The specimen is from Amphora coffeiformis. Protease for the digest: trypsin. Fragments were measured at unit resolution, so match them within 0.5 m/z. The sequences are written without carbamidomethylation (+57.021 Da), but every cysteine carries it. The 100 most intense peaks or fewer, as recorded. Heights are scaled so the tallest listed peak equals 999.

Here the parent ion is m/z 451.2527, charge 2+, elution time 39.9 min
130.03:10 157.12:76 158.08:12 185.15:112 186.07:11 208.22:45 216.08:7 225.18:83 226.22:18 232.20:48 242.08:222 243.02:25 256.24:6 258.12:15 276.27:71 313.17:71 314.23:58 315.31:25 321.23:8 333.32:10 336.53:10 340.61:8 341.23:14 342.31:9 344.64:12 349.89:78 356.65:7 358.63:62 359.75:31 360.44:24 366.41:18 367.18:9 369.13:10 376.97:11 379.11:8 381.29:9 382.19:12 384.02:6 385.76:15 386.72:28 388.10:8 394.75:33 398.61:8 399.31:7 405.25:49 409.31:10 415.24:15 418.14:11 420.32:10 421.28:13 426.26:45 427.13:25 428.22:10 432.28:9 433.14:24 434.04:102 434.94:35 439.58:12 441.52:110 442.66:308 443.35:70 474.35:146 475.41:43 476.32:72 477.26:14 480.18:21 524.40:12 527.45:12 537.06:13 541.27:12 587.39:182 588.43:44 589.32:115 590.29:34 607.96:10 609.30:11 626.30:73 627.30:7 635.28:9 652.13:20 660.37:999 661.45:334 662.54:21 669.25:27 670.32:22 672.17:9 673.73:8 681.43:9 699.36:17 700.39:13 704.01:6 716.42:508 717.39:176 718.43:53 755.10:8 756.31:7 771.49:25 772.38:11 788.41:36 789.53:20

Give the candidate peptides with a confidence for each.
1. IAQLEAEK 98%

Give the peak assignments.
276.27 = y2; 476.32 = y4; 589.32 = y5; 717.39 = y6; 788.41 = y7; 394.75 = y7++; 185.15 = b2; 313.17 = b3; 426.26 = b4; 626.30 = b6; 771.49 = y7-NH3; 157.12 = a2; 442.66 = parent-H2O++; 477.26 = y4 M+1; 590.29 = y5 M+1; 627.30 = b6 M+1; 718.43 = y6 M+1; 772.38 = y7-NH3 M+1; 789.53 = y7 M+1

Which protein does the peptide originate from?
Nucleoprotein TPR/MLP1-2 domain-containing protein (ACOF00016_LOCUS17750, A0A7S3LEL3), residues 1270 to 1277.

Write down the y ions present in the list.
y2, y4, y5, y6 and y7.

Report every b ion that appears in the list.
b2, b3, b4 and b6.

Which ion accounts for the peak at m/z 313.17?
The peak at m/z 313.17 is b3: the first 3 residues (IAQ), charge 1+.